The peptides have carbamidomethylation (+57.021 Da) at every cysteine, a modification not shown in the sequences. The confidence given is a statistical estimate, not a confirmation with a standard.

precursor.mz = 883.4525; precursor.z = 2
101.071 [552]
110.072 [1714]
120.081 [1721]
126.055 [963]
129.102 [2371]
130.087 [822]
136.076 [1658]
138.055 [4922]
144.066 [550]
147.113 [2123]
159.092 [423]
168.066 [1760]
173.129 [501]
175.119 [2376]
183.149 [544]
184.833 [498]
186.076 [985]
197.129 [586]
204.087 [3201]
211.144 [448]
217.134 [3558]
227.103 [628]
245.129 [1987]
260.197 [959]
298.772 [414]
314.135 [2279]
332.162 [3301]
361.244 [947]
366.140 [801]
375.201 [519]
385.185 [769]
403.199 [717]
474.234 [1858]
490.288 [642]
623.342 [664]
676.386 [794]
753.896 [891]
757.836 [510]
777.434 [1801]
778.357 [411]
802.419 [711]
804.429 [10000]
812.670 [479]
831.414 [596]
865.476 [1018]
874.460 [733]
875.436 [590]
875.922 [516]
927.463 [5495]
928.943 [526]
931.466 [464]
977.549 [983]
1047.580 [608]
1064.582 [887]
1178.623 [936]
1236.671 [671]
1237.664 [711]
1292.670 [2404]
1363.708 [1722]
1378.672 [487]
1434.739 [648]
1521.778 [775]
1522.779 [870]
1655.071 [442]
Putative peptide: PFSAANNSSITSVETLK
Certainty: very strong, 99%
Mods: none
Molecular formula: C76H124N20O28
Calculated mass: 1764.8894 Da
Precursor mass error: +0.6 ppm
Bonds covered: 13 of 16
Neutral mass: 1764.890 Da
Stretches of unproven order: P1-F2, S9-I10, S12-V13
Matched peaks: {"imm(F)": 120.081, "y1-H2O": 129.102, "y1-NH3": 130.087, "y1": 147.113, "a2": 217.134, "b2": 245.129, "y2": 260.197, "b3": 332.162, "y3": 361.244, "a4": 375.201, "b4-H2O": 385.185, "b4": 403.199, "b5": 474.234, "y4": 490.288, "y6": 676.386, "y7": 777.434, "y9": 977.549, "y10": 1064.582, "y11": 1178.623, "y12": 1292.670, "y13": 1363.708, "y14": 1434.739, "y15": 1521.778, "y15 13C": 1522.779}

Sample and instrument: Sample from Homo sapiens. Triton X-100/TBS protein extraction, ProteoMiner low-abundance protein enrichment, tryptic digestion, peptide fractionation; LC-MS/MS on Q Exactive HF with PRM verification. Sample conditions: material: kidney tissue; method: LC-MS/MS, Q Exactive HF. Peptides were fragmented with HCD.